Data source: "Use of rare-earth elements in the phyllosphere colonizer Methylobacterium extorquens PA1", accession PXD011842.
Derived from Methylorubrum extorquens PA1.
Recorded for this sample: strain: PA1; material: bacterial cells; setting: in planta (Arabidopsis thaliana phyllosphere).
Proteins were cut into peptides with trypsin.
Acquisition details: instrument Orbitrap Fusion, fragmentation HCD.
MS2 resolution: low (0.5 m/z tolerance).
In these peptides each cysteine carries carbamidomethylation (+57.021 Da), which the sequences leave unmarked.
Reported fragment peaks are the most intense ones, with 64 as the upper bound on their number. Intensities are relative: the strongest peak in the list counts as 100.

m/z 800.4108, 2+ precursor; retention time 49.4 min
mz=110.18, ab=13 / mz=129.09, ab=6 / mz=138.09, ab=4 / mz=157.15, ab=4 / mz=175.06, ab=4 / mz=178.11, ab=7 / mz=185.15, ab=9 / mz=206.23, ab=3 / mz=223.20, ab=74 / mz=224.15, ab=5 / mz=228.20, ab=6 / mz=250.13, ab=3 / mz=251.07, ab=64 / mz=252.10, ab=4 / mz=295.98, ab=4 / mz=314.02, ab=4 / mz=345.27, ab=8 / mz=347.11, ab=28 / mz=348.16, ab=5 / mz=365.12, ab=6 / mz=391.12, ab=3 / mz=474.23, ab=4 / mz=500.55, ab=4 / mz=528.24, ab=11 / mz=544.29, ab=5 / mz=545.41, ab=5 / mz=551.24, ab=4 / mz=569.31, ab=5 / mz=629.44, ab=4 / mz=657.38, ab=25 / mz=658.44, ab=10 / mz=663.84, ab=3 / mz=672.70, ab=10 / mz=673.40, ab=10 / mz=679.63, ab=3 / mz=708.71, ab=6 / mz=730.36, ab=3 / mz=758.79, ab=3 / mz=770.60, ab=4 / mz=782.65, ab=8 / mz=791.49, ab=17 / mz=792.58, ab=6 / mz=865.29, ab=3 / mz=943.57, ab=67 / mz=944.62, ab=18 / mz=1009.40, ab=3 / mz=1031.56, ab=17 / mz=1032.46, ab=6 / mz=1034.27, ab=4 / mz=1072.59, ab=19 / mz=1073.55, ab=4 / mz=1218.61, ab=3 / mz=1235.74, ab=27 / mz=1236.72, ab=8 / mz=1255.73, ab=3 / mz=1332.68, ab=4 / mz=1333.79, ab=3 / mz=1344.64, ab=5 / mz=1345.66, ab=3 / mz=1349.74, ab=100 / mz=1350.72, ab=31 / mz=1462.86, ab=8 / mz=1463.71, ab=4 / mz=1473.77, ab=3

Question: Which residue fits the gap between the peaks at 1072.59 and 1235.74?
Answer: The gap equals 163.15 and corresponds to tyrosine (Y), which has a residue mass of 163.06.

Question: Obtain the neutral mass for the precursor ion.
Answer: Taking the proton mass 1.00728 off the m/z and then multiplying by 2 gives 1598.807 Da.

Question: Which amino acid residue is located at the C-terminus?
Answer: Arginine, R.

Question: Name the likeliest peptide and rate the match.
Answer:
* HINYEPSTLAEGLR, 99%

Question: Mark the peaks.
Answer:
| m/z | ion |
|---|---|
| 157.15 | y_1-H2O |
| 175.06 | y_1 |
| 223.20 | a_2 |
| 251.07 | b_2 |
| 345.27 | y_3 |
| 347.11 | b_3-H2O |
| 365.12 | b_3 |
| 474.23 | y_4 |
| 528.24 | b_4 |
| 629.44 | a_5 |
| 657.38 | b_5 |
| 658.44 | y_6 |
| 791.49 | precursor-H2O 2+ |
| 943.57 | y_9 |
| 944.62 | y_9 isotope |
| 1072.59 | y_10 |
| 1073.55 | y_10 isotope |
| 1218.61 | y_11-NH3 |
| 1235.74 | y_11 |
| 1236.72 | y_11 isotope |
| 1255.73 | b_11 |
| 1332.68 | y_12-NH3 |
| 1333.79 | y_12-NH3 isotope |
| 1349.74 | y_12 |
| 1350.72 | y_12 isotope |
| 1462.86 | y_13 |
| 1463.71 | y_13 isotope |

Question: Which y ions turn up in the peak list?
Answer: y1, y3, y4, y6, y9, y10, y11, y12 and y13.

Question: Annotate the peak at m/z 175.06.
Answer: m/z 175.06 is identified as y_1, representing the last residue (R), charge 1+.

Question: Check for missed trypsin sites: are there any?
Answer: Count: 0.

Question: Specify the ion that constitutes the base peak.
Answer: m/z 1349.74 is assigned as y_12, that is, the last 12 residues (NYEPSTLAEGLR), charge 1+.